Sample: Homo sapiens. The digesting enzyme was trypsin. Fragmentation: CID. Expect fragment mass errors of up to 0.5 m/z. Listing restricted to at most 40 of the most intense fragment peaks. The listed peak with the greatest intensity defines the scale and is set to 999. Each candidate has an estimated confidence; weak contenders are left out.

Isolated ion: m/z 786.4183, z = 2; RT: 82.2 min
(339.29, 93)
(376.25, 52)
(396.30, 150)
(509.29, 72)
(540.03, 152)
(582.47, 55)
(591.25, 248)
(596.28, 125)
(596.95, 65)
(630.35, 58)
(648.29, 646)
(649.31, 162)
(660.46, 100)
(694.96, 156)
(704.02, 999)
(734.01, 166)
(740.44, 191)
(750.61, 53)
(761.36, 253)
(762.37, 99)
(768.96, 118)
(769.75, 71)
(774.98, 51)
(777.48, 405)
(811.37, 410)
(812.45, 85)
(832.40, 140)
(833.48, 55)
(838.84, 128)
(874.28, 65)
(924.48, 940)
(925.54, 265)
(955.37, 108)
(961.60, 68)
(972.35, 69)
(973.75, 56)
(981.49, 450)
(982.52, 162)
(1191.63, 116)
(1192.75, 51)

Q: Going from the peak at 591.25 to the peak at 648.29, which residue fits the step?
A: A difference of 57.04 is observed; it matches glycine (G), residue mass 57.02.

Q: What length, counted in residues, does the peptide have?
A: 12 residues.

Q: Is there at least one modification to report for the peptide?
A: Yes. On the peptide: a TMT 6/10/11-plex tag on the N-terminus.

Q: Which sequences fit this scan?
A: [TMT6plex]-YFAEALGPLQSF
Estimated probability: 0.99
Other candidates: none

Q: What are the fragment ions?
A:
y5 591.25
y6 648.29
y7 761.36
y8 832.40
y9 961.60
b4 740.44
b5 811.37
b6 924.48
b7 981.49
b9 1191.63
y6-H2O 630.35
p-H2O++ 777.48
y6 isotope 649.31
y7 isotope 762.37
b5 isotope 812.45
y8 isotope 833.48
b6 isotope 925.54
b7 isotope 982.52
b9 isotope 1192.75